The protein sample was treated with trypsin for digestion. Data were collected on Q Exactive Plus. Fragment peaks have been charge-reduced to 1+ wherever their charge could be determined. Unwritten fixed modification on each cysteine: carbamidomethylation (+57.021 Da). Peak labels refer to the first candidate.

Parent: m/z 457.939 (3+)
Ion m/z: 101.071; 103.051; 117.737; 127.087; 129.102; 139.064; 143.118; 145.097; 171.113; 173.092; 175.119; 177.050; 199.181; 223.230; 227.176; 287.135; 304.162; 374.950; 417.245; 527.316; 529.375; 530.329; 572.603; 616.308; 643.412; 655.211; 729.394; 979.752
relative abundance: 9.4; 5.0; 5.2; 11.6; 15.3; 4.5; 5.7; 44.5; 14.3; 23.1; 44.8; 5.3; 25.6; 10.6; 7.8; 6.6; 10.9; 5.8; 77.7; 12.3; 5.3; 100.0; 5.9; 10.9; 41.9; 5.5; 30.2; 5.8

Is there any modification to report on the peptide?
No, nothing to report.

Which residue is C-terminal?
Residue: arginine (R).

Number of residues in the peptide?
It has 12 residues.

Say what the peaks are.
175.119  y1
304.162  y2
417.245  y3
530.329  y4
643.412  y5
616.308  b6
729.394  b7
287.135  y2-NH3
143.118  int GL-CO
171.113  int GL
199.181  int LL-CO
227.176  int LL

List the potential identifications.
AMKDGLLLLIER
Reliability: 99%
Lower-ranked matches: none